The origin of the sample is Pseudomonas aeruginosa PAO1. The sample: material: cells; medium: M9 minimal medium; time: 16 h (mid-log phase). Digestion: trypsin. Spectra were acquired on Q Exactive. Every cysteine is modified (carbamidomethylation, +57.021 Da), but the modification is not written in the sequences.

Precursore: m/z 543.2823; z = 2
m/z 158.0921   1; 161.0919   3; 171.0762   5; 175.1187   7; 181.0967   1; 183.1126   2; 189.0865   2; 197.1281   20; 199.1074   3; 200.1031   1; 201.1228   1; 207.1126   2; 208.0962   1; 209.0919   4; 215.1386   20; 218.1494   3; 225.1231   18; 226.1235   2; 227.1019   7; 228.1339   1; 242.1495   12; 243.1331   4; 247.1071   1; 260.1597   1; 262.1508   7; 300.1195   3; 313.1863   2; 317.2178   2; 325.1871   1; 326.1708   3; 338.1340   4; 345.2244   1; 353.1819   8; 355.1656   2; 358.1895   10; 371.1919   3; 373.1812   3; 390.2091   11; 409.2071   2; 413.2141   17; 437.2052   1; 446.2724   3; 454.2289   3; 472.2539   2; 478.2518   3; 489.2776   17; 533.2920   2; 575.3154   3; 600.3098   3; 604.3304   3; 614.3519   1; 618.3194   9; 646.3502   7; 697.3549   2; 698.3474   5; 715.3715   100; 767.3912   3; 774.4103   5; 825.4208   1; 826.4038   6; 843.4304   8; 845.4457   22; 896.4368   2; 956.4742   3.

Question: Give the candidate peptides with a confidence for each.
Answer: ELQPEVQSR - almost certain, 99%

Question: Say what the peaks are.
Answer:
- 715.3715: y6
- 215.1386: a2
- 225.1231: b2-H2O
- 413.2141: y7-H2O(2+)
- 489.2776: y4
- 242.1495: internal LQ
- 390.2091: y3
- 358.1895: y6(2+)
- 618.3194: y5
- 353.1819: b3-H2O
- 843.4304: y7
- 262.1508: y2
- 175.1187: y1
- 227.1019: internal PE
- 826.4038: y7-NH3
- 698.3474: y6-NH3
- 209.0919: internal PE-H2O
- 243.1331: b2
- 326.1708: internal PEV
- 371.1919: b3
- 373.1812: y3-NH3
- 600.3098: y5-H2O
- 199.1074: internal PE-CO
- 454.2289: internal QPEV
- 697.3549: y6-H2O
- 472.2539: y4-NH3
- 825.4208: y7-H2O
- 228.1339: internal VQ
- 158.0921: y1-NH3
Probable second peptide in the scan: STEYATDVAK/2 at m/z 542.76, with b2 189.0865, y2 218.1494, y3 317.2178, y5 533.2920, y6 604.3304, y7 767.3912, y8 896.4368